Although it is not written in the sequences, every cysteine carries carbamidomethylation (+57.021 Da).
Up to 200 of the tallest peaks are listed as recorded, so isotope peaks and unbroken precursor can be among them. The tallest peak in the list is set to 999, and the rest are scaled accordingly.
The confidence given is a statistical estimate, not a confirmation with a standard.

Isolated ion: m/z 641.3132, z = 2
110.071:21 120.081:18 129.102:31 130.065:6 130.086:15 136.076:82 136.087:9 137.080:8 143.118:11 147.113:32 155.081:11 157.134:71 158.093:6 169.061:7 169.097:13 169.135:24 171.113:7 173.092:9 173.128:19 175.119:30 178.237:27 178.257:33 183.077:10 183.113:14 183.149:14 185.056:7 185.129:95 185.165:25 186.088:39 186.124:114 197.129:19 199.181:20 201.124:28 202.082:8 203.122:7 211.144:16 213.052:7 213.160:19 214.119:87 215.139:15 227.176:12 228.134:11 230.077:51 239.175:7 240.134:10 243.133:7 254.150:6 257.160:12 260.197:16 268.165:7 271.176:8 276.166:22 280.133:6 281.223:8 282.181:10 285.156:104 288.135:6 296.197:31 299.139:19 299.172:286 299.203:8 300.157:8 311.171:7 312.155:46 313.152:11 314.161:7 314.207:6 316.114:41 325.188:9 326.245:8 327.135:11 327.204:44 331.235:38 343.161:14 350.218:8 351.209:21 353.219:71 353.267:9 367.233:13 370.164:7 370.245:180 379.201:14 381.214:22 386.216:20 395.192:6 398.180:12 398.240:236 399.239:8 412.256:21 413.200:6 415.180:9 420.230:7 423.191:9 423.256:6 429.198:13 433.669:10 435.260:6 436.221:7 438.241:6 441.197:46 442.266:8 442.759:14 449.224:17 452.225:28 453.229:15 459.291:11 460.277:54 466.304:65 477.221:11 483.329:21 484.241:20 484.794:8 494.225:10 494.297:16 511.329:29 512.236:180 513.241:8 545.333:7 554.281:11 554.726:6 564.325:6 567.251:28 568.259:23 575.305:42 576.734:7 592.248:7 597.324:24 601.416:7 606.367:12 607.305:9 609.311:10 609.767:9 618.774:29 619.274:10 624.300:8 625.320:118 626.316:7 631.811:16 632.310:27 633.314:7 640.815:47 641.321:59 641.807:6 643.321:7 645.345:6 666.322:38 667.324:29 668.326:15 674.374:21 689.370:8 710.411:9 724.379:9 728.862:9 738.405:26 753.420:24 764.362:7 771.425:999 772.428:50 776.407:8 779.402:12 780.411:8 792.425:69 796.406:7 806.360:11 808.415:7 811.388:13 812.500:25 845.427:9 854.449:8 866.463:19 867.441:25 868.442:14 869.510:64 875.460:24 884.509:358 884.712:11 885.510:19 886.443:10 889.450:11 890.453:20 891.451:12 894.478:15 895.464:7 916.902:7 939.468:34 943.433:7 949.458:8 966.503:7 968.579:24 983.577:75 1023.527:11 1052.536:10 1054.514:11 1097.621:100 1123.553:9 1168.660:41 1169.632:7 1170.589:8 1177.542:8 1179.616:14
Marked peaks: 147.113 -> y1+, 260.197 -> y2+, 331.235 -> y3+, 459.291 -> y5+, 606.367 -> y6+, 792.425 -> y8+, 939.468 -> y9+, 1052.536 -> y10+, 230.077 -> b2+, 343.161 -> b3+, 129.102 -> y1-H2O+, 130.086 -> y1-NH3+, 314.207 -> y3-NH3+, 442.266 -> y5-NH3+, 875.460 -> y9-CH4SO+, 213.052 -> b2-NH3+, 202.082 -> a2+, 609.311 -> parent-CH4SO++, 632.310 -> parent-H2O++, 120.081 -> F immonium
Sequences that fit:
#1 DNIM[Oxidation]GEFGAAIK | high
Modified residues: oxidation on M4
Molecular formula: C55H88N14O19S
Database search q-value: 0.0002
Organism: Moorella thermoacetica
Precursor neutral mass: 1280.612 Da
Order not fixed by the main ion series: D1-N2, G5-E6, G8-A9
Another precursor seems to contribute: IANVIPVDEAIK, 2+, precursor 641.37. Ions: 185.129 -> b2+, 299.172 -> b3+, 398.240 -> b4+, 460.277 -> y4+, 575.305 -> y5+, 674.374 -> y6+, 771.425 -> y7+, 884.509 -> y8+, 983.577 -> y9+, 1097.621 -> y10+, 1168.660 -> y11+

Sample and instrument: The sample was prepared from Moorella thermoacetica ATCC 39073. Experimental condition: strain: ATCC 39073. Proteins were proteolysed with trypsin. Mass spectrometer Orbitrap Fusion Lumos, fragmentation HCD.